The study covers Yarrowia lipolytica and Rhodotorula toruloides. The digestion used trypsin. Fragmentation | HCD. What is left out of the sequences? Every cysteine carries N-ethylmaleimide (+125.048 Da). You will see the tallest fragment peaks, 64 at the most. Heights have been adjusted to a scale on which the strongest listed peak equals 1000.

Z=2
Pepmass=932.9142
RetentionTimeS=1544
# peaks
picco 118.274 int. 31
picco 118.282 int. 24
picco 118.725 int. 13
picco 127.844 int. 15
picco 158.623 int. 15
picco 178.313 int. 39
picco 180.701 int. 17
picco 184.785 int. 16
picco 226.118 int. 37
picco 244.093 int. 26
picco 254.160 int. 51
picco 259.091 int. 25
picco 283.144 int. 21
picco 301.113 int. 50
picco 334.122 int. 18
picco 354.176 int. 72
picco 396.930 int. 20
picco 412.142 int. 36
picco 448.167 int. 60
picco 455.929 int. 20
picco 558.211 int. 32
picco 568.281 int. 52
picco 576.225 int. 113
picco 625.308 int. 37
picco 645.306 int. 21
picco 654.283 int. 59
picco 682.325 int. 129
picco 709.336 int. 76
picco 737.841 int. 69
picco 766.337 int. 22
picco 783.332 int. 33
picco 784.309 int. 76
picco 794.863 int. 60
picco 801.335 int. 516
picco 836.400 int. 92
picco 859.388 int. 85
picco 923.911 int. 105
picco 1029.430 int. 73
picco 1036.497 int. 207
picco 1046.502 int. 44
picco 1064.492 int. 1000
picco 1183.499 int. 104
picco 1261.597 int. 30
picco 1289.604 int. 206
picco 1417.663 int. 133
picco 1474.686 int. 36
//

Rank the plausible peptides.
#1 RPQGEGGPGPMPQQGGGEE 99%

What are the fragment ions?
internal PQ 226.118; internal GEG 244.093; b2 254.160; y2-18 259.091; internal GEGG 301.113; y3 334.122; internal PQQ 354.176; y5 448.167; y6-18 558.211; b5 568.281; y6 576.225; b6 625.308; b13^2+ 645.306; b7 682.325; b14^2+ 709.336; b15^2+ 737.841; y8-18 783.332; y8-17 784.309; b17^2+ 794.863; y8 801.335; b9 836.400; b18^2+ 859.388; prec-18^2+ 923.911; y10 1029.430; a11 1036.497; b11 1064.492; y12 1183.499; b13 1289.604; b14 1417.663; b15 1474.686

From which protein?
T-complex protein 1 subunit gamma (AAT19DRAFT_15715, A0A2T0A4M0, Rhodotorula toruloides), residues 524 to 542; it is shared, with other genes numbering 3.

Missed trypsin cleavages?
Missed sites: 0.

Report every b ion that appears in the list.
b2, b5, b6, b7, b9, b11, b13, b14, b15, b17 and b18.

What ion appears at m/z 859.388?
m/z 859.388 is b18^2+: the first 18 residues (RPQGEGGPGPMPQQGGGE), charge 2+.